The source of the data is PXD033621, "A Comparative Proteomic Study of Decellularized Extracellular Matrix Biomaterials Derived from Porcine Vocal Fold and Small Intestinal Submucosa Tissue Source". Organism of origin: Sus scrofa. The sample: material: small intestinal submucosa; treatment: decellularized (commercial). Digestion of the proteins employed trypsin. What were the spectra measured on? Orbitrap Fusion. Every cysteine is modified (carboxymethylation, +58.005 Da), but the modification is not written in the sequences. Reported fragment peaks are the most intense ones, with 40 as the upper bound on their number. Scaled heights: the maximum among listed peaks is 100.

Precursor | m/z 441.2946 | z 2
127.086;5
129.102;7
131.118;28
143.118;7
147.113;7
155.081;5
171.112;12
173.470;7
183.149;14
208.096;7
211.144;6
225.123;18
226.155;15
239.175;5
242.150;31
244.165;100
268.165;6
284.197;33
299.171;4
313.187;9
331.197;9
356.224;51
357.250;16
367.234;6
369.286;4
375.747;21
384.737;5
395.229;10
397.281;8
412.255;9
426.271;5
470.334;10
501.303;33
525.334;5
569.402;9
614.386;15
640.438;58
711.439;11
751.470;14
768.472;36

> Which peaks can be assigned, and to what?
y2 = 244.165 | b3 = 284.197 | y3 = 357.250 | y2-H2O = 226.155 | y7-NH3 = 751.470 | b4-NH3 = 395.229 | y4 = 470.334 | b4 = 412.255 | y1 = 147.113 | y1-H2O = 129.102 | b5 = 525.334 | int(LGQ) = 299.171

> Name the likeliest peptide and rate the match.
LLGQLLPK
Reliability: confident

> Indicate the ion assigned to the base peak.
The annotation at m/z 244.165 is y2, which stands for the last 2 residues (PK), charge 1+.

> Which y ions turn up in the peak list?
y1, y2, y3 and y4.